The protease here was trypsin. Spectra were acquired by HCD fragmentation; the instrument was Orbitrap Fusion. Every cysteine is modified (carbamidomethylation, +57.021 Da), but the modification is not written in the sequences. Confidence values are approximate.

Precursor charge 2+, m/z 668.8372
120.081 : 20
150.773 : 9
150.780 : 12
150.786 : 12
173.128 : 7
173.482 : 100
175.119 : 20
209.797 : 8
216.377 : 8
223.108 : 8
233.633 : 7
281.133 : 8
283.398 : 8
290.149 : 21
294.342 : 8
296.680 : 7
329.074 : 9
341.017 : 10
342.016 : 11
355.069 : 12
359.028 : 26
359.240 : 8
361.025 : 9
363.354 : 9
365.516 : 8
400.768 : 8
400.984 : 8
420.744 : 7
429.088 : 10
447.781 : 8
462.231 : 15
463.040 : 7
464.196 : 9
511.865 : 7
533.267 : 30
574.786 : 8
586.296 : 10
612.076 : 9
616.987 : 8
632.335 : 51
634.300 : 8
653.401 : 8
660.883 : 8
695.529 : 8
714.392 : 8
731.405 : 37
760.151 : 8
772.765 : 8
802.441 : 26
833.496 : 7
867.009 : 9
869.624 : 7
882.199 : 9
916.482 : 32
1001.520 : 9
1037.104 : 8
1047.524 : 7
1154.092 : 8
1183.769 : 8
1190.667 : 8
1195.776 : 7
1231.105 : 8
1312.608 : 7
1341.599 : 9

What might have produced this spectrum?
AAFMNAVVAATDR (very high)

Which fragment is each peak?
175.119 y1, 462.231 y4, 533.267 y5, 632.335 y6, 731.405 y7, 802.441 y8, 916.482 y9, 290.149 b3, 1047.524 b11, 464.196 internal AFMN, 120.081 imm F